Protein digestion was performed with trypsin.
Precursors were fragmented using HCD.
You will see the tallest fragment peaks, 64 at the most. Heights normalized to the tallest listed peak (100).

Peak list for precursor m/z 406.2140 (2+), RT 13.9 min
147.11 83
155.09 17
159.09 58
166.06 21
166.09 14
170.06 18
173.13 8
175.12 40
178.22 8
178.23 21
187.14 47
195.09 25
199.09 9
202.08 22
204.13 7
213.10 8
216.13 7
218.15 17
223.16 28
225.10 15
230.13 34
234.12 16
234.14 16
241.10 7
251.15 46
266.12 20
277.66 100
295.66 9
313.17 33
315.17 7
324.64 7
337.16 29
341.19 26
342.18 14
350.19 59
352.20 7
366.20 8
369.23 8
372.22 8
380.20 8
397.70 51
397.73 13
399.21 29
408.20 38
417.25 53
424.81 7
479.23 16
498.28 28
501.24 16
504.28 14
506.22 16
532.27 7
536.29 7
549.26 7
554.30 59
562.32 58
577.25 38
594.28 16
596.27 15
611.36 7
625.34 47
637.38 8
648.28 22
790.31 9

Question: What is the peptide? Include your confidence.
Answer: WAHGAAAK (very strong, 99%)

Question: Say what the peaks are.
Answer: y1 at 147.11, imm W at 159.09, y2 at 218.15, a2 at 230.13, int AHG at 266.12, y6²⁺ at 277.66, y7²⁺ at 313.17, int AHGA at 337.16, p-NH3²⁺ at 397.70, y5 at 417.25, y6 at 554.30, b6 at 594.28, y7 at 625.34